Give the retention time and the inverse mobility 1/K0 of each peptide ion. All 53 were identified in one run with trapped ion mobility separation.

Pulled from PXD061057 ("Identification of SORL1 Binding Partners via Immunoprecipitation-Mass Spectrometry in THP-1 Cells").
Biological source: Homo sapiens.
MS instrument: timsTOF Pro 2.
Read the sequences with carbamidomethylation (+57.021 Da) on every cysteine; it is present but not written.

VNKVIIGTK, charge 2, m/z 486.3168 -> 1/K0 0.828, RT 15.3 min
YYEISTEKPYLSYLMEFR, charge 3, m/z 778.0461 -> 1/K0 0.937, RT 64.1 min
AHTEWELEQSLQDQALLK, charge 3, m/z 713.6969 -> 1/K0 0.865, RT 53.7 min
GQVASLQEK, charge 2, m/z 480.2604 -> 1/K0 0.800, RT 15.2 min
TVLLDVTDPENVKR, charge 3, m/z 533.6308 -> 1/K0 0.804, RT 40.4 min
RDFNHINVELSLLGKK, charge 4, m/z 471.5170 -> 1/K0 0.768, RT 42.0 min
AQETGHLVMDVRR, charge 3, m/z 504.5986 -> 1/K0 0.776, RT 21.9 min
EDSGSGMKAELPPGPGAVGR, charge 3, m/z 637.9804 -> 1/K0 0.821, RT 34.5 min
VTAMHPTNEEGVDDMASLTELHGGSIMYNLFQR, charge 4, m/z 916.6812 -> 1/K0 1.112, RT 64.1 min
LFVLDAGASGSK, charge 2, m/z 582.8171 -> 1/K0 0.886, RT 40.6 min
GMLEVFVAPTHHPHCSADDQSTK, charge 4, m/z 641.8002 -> 1/K0 0.888, RT 34.2 min
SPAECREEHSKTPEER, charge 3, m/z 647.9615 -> 1/K0 0.836, RT 3.0 min
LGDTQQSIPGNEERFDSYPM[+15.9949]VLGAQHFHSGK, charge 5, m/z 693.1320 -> 1/K0 0.902, RT 44.1 min
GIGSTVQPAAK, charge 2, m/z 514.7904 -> 1/K0 0.821, RT 18.5 min
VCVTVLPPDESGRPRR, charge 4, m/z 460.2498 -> 1/K0 0.789, RT 27.5 min
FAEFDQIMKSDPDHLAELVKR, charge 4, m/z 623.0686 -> 1/K0 0.845, RT 56.1 min
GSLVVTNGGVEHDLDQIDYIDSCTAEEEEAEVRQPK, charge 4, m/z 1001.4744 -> 1/K0 1.123, RT 57.9 min
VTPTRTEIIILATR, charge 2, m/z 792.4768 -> 1/K0 1.049, RT 42.5 min
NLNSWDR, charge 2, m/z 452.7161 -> 1/K0 0.775, RT 21.6 min
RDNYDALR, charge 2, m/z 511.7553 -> 1/K0 0.846, RT 14.9 min
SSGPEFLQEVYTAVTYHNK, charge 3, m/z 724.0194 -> 1/K0 0.940, RT 63.1 min
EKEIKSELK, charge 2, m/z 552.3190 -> 1/K0 0.869, RT 7.9 min
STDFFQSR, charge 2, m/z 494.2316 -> 1/K0 0.787, RT 28.6 min
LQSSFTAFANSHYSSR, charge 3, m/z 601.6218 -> 1/K0 0.868, RT 36.4 min
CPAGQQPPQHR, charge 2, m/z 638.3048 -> 1/K0 0.889, RT 3.0 min
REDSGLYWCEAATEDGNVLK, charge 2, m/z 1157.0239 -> 1/K0 1.199, RT 48.1 min
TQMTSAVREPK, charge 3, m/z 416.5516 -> 1/K0 0.750, RT 16.2 min
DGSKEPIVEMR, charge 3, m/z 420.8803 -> 1/K0 0.749, RT 24.9 min
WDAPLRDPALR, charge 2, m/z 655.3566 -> 1/K0 0.928, RT 39.4 min
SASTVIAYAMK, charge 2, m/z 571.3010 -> 1/K0 0.863, RT 37.9 min
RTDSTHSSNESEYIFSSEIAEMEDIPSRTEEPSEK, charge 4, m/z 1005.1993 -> 1/K0 0.956, RT 55.4 min
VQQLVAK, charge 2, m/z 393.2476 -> 1/K0 0.755, RT 14.5 min
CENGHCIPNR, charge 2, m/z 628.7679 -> 1/K0 0.920, RT 11.3 min
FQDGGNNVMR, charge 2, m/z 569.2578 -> 1/K0 0.848, RT 20.4 min
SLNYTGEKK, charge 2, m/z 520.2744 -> 1/K0 0.848, RT 10.0 min
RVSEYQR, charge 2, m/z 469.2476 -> 1/K0 0.797, RT 1.0 min
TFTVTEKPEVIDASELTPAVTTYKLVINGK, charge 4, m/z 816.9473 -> 1/K0 1.047, RT 62.2 min
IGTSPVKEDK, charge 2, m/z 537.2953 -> 1/K0 0.865, RT 12.6 min
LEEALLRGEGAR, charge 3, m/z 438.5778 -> 1/K0 0.763, RT 28.0 min
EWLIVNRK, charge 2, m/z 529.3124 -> 1/K0 0.850, RT 30.7 min
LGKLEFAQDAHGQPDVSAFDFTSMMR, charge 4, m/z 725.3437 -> 1/K0 0.842, RT 60.2 min
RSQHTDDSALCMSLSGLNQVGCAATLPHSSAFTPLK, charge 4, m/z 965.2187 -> 1/K0 1.123, RT 57.0 min
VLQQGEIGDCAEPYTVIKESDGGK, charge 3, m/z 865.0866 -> 1/K0 0.975, RT 43.4 min
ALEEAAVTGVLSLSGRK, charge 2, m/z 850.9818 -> 1/K0 1.146, RT 49.4 min
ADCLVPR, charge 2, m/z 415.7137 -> 1/K0 0.762, RT 21.4 min
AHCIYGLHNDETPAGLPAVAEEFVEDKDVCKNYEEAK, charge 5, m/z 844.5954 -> 1/K0 1.041, RT 53.3 min
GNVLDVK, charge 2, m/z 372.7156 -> 1/K0 0.722, RT 21.5 min
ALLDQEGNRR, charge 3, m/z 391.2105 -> 1/K0 0.704, RT 15.9 min
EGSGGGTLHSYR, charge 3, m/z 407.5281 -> 1/K0 0.733, RT 12.1 min
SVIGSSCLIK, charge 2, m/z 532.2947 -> 1/K0 0.847, RT 34.5 min
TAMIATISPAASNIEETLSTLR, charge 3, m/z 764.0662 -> 1/K0 0.919, RT 66.0 min
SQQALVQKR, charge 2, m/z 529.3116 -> 1/K0 0.850, RT 4.6 min
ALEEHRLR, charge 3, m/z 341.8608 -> 1/K0 0.669, RT 10.4 min